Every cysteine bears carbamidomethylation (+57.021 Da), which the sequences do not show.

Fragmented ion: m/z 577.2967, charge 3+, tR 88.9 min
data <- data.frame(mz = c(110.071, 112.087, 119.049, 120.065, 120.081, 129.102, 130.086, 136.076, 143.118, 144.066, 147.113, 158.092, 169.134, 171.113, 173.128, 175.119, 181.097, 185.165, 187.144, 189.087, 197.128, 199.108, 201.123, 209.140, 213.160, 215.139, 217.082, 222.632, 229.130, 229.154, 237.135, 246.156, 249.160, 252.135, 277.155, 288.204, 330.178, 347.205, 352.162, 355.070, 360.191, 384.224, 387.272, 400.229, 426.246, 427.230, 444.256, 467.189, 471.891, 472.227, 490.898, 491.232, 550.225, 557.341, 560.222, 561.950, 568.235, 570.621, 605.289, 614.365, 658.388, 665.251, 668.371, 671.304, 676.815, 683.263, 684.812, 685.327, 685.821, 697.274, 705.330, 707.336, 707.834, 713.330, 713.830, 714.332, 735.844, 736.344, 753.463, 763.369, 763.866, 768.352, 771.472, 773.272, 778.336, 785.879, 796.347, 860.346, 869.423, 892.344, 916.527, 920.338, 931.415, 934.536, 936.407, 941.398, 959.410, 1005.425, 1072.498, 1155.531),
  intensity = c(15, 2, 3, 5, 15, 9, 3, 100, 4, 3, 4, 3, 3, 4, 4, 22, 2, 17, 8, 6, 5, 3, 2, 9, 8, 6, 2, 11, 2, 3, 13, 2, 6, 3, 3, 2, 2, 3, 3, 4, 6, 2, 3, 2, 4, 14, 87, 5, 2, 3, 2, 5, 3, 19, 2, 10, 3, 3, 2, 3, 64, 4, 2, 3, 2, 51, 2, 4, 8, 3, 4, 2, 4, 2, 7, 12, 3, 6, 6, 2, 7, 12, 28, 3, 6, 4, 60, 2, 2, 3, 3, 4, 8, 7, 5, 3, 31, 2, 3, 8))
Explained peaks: 175.12 y1; 246.16 y2; 347.21 y3; 444.26 y4; 222.63 y4^2; 557.34 y5; 658.39 y6; 771.47 y7; 934.54 y8; 237.14 b2; 352.16 b3; 467.19 b4; 568.24 b5; 683.26 b6; 796.35 b7; 959.41 b8; 1072.50 b9; 158.09 y1-NH3; 229.13 y2-NH3; 330.18 y3-NH3; 426.25 y4-H2O; 427.23 y4-NH3; 753.46 y7-H2O; 916.53 y8-H2O; 550.23 b5-H2O; 665.25 b6-H2O; 778.34 b7-H2O; 941.40 b8-H2O; 1155.53 b10-H2O; 209.14 a2; 768.35 a7; 931.42 a8; 171.11 int. PT-CO; 181.10 int. PT-H2O; 187.14 int. LT-CO; 189.09 int. DT-CO; 197.13 int. LT-H2O; 199.11 int. PT; 215.14 int. LT; 217.08 int. DT; 249.16 int. LY-CO; 277.16 int. LY; 110.07 Imm-H; 112.09 Imm-R-NH3; 136.08 Imm-Y
Best hit: HVDDTDLYLTIPTAR
P(correct): 0.99
Chemical formula: C76H120N20O26; Intensity explained: 74%; Backbone bonds with an ion: 13 of 14; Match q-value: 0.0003; Residues the ladder does not order: H1-V2

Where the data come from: The sample was taken from Bos taurus. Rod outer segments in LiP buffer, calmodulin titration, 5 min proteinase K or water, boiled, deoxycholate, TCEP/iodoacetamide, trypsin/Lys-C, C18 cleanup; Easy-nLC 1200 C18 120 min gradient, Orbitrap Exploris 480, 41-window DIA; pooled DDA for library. Conditions of this sample: material: rod outer segment membranes. The digesting enzyme was trypsin. Spectra from Orbitrap Exploris 480, fragmentation method HCD.